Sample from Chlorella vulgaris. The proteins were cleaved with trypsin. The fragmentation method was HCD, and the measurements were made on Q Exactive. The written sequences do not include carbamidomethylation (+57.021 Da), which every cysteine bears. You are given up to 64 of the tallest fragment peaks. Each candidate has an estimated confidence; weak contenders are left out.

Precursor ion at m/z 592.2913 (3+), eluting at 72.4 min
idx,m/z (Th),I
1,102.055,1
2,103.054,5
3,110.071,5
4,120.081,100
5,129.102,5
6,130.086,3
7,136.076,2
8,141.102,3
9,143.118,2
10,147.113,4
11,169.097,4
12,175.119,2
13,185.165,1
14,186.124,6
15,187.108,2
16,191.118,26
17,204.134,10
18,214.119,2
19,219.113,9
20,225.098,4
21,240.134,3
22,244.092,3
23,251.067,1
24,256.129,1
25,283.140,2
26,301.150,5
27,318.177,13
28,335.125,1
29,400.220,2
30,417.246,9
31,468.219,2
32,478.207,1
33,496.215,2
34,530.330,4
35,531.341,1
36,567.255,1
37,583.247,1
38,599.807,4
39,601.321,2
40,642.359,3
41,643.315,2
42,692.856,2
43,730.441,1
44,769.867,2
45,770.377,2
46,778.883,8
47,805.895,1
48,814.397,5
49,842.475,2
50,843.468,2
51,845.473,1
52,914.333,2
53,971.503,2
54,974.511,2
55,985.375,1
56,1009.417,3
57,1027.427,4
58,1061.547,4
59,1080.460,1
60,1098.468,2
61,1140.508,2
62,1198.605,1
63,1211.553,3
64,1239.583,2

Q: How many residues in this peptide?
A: Its length is 17 residues.

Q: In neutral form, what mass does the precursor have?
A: That works out to 1773.852 Da: (m/z − 1.00728) × 3.

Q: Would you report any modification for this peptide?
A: No.

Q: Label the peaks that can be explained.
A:
immonium E	102.055
immonium H	110.071
immonium F	120.081
y1-H2O	129.102
y1-NH3	130.086
y1	147.113
y2-H2O	186.124
y2-NH3	187.108
a2	191.118
y2	204.134
int VN	214.119
b2	219.113
int SH	225.098
int AGD	244.092
y3-NH3	301.150
y3	318.177
y4-NH3	400.220
y4	417.246
y5	530.330
y11++	599.807
y13++	692.856
y7	730.441
y15++	778.883
y16++	814.397
y8	845.473
y9	974.511
y10	1061.547
y11	1198.605

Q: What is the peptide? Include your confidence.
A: FAGDVSHSEDSLIVNGK, probability 99%